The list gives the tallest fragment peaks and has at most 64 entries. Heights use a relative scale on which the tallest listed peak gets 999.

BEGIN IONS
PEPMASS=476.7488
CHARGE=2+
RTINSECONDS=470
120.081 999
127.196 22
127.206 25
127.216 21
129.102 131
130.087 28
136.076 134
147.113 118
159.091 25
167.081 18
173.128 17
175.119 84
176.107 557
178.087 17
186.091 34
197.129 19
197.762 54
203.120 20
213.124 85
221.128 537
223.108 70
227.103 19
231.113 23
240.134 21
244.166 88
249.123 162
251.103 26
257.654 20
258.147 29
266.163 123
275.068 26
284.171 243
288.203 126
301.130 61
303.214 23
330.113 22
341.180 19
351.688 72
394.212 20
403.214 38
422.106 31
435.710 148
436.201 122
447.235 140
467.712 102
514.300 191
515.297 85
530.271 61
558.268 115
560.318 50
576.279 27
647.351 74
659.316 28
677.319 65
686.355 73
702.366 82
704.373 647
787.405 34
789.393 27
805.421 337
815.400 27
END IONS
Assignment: FTGSIYHK, very strong, 99%
Modified residues: none
Calculated mass: 951.4814 Da
Share of listed intensity explained: 59%
Measured neutral mass: 951.483 Da
Residues the ladder does not order: none
Peak assignments: immonium F 120.08, y_6 704.37, a_2 221.13, y_7 805.42, y_2 284.17, b_2 249.12, y_3 447.24, immonium Y 136.08, y_1-H2O 129.10, y_2-H2O 266.16, y_1 147.11, y_5 647.35, internal YH 301.13, y_4 560.32, y_7^2 403.21, y_7-H2O 787.41, internal GSI 258.15, y_1-NH3 130.09, b_2-H2O 231.11, internal GSI-H2O 240.13, y_7-H2O^2 394.21

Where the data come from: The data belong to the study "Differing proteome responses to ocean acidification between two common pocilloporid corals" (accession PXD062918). The sample was prepared from Stylophora pistillata. Recorded for this sample: material: whole body tissue; treatment: seawater pCO2 ~480 ppm (control); time: 62 days; medium: seawater at 28 C; method: Q Exactive HF, label-free. Enzyme: trypsin. Fragmentation was done with HCD.